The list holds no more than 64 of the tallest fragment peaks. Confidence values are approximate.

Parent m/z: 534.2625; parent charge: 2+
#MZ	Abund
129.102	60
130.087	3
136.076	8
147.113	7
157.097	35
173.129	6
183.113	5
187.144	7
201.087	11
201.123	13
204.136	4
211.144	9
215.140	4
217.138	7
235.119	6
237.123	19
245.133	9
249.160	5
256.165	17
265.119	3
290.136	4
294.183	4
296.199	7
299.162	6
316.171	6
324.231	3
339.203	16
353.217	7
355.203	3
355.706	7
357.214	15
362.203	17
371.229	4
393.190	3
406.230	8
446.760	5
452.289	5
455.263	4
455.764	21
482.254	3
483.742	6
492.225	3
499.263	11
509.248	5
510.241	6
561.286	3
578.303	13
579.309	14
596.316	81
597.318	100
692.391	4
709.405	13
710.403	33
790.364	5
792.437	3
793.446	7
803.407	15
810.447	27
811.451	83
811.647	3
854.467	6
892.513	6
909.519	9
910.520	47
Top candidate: TYGDHTVFK
Certainty: 90%
Modified residues: none | Backbone bonds with an ion: 4 of 8 | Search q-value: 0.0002 | Source protein: Probable ATP-binding protein YbiT (Celly_0554, F0RAJ6) | Position in protein: 336-344 | Organism: Cellulophaga lytica | Measured neutral mass: 1066.510 Da
Ion assignments:
129.102	y1-H2O+
130.087	y1-NH3+
136.076	imm Y
147.113	y1+
237.123	a2+
265.119	b2+
294.183	y2+
483.742	y8++
803.407	y7+
Apparently also in the isolation window: GVVTLPHGTGK (2+, m/z 533.31): b2+ 157.097, y2+ 204.136, b3+ 256.165, b4+ 357.214, y4+ 362.203, y5+ 499.263, y6+ 596.316, y7+ 709.405, y8+ 810.447, y9+ 909.519

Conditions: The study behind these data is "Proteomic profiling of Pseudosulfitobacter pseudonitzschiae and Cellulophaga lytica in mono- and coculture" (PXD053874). The study's record names Cellulophaga lytica and Pseudosulfitobacter pseudonitzschiae. Sample conditions: material: cells from agar colonies; medium: RMAR agar (1.2% agar). Enzyme: trypsin. Instrument: Orbitrap Exploris 480 (fragmentation by HCD).